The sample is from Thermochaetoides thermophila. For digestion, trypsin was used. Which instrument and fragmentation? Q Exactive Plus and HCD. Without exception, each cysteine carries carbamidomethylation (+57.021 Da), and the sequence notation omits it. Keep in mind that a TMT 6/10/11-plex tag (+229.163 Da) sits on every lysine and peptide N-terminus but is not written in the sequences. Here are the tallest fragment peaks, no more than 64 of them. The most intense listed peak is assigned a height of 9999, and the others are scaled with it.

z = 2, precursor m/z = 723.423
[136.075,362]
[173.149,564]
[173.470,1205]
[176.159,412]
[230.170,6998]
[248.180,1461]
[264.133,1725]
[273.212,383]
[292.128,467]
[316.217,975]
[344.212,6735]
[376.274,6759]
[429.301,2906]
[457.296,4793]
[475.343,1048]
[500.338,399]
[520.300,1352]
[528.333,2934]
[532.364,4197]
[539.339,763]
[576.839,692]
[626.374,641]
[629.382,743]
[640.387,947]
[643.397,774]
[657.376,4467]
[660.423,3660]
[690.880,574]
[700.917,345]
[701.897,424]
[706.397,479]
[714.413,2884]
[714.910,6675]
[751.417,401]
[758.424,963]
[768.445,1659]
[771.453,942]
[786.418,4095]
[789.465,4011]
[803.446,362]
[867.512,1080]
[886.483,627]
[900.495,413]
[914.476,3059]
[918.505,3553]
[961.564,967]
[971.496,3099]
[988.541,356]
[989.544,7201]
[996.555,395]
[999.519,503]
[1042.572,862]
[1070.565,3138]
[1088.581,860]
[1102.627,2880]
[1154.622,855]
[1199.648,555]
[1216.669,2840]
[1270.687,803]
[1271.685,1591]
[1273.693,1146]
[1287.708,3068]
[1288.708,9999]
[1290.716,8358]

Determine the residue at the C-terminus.
It is lysine (K).

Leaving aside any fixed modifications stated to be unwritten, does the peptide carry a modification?
No, nothing to report.

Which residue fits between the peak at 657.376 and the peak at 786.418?
It works out to 129.042, which fits glutamate (E) (residue mass 129.043).

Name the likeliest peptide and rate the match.
NIAEEQGVK 0.99

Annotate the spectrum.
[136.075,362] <none>
[173.149,564] <none>
[173.470,1205] <none>
[176.159,412] <none>
[230.170,6998] <intact tag>
[248.180,1461] <none>
[264.133,1725] <none>
[273.212,383] <none>
[292.128,467] <none>
[316.217,975] <a1>
[344.212,6735] <b1>
[376.274,6759] <y1>
[429.301,2906] <a2>
[457.296,4793] <b2>
[475.343,1048] <y2>
[500.338,399] <a3>
[520.300,1352] <none>
[528.333,2934] <b3>
[532.364,4197] <y3>
[539.339,763] <none>
[576.839,692] <none>
[626.374,641] <none>
[629.382,743] <a4>
[640.387,947] <none>
[643.397,774] <y4-NH3>
[657.376,4467] <b4>
[660.423,3660] <y4>
[690.880,574] <none>
[700.917,345] <none>
[701.897,424] <none>
[706.397,479] <none>
[714.413,2884] <precursor-H2O^2>
[714.910,6675] <precursor-NH3^2>
[751.417,401] <none>
[758.424,963] <a5>
[768.445,1659] <none>
[771.453,942] <y5-H2O>
[786.418,4095] <b5>
[789.465,4011] <y5>
[803.446,362] <none>
[867.512,1080] <none>
[886.483,627] <a6>
[900.495,413] <y6-H2O>
[914.476,3059] <b6>
[918.505,3553] <y6>
[961.564,967] <none>
[971.496,3099] <b7>
[988.541,356] <none>
[989.544,7201] <y7>
[996.555,395] <none>
[999.519,503] <none>
[1042.572,862] <a8>
[1070.565,3138] <b8>
[1088.581,860] <none>
[1102.627,2880] <y8>
[1154.622,855] <none>
[1199.648,555] <none>
[1216.669,2840] <none>
[1270.687,803] <none>
[1271.685,1591] <none>
[1273.693,1146] <none>
[1287.708,3068] <none>
[1288.708,9999] <none>
[1290.716,8358] <none>

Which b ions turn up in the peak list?
b1, b2, b3, b4, b5, b6, b7 and b8.

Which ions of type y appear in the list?
y1, y2, y3, y4, y5, y6, y7 and y8.